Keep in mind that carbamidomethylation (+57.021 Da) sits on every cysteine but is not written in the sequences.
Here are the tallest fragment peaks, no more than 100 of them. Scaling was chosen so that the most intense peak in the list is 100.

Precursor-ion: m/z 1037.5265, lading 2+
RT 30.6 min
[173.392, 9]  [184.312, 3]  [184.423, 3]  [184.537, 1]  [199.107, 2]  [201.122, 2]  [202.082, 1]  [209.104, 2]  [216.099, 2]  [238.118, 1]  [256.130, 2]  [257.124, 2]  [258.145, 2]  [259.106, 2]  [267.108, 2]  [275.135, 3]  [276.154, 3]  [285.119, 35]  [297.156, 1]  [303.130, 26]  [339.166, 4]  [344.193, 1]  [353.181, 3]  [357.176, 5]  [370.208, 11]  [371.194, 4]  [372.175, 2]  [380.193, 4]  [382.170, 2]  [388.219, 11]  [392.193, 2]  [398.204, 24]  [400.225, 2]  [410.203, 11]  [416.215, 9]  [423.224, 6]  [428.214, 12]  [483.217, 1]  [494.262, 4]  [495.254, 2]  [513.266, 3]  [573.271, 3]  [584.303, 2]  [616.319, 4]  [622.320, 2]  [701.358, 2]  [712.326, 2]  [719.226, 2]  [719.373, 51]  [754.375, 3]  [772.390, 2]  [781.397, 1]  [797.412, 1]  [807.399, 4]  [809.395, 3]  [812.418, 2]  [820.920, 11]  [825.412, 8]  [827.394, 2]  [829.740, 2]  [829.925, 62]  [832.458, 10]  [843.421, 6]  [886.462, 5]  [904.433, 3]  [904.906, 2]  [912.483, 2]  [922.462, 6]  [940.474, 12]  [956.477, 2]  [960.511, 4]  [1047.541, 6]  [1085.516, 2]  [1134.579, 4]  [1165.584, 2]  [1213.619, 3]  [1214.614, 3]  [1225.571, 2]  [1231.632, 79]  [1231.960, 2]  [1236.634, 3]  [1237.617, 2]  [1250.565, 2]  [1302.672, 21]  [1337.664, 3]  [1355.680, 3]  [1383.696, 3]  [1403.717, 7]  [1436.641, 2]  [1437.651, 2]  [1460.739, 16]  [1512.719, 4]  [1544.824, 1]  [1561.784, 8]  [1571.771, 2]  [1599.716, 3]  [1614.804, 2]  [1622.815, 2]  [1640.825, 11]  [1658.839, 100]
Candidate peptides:
* SGGTIPTGTAPSSQLPQAFEK	0.99
Modifications: none; Chemical formula: C90H144N24O32; Precursor mass error: +0.3 ppm; Explained intensity: 82%; Backbone bonds with an ion: 17 of 20; Protein match: Pseudomonalisin (pcp3, A0A0D8FWC4); Residues: 222-242; Organism: Ferrimicrobium acidiphilum; Neutral mass: 2073.038 Da; Stretches of unproven order: S1-G3, E20-K21
Fragment assignments:
1658.839: y16
1231.632: y11
829.925: y16²⁺
719.373: y6
285.119: b4-H2O
303.130: b4
398.204: b5-H2O
1302.672: y12
1460.739: y14
940.474: b11
428.214: internal PTGTA
1640.825: y16-H2O
388.219: a5
820.920: y16-H2O²⁺
832.458: y7
416.215: b5
1561.784: y15
825.412: b10-H2O
1403.717: y13
922.462: b11-H2O
843.421: b10
423.224: y3
1047.541: y9
886.462: y17²⁺
357.176: internal PTGT
1134.579: y10
494.262: y4
616.319: y11²⁺
960.511: y8
513.266: b6
1355.680: b15
276.154: y2
1214.614: y11-NH3
754.375: b9-H2O
1337.664: b15-H2O
573.271: internal PQAFE
275.135: a4
1213.619: y11-H2O
772.390: b9
495.254: b6-H2O
256.130: internal PTG
622.320: y5
701.358: y6-H2O
258.145: y2-H2O
912.483: a11
1225.571: b14-NH3
199.107: internal PT
216.099: internal SQ
202.082: b3
238.118: internal PTG-H2O
297.156: internal PQA
781.397: y15²⁺

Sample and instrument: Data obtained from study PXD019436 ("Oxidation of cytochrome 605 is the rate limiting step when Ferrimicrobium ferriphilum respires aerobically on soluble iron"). Organism of origin: Ferrimicrobium acidiphilum DSM 19497. The sample: run type: fraction series; strain: DSM 19497; material: cells; fraction: basic reverse phase fraction 08. Enzymatic digestion was performed using trypsin. Acquired on Orbitrap Fusion with HCD.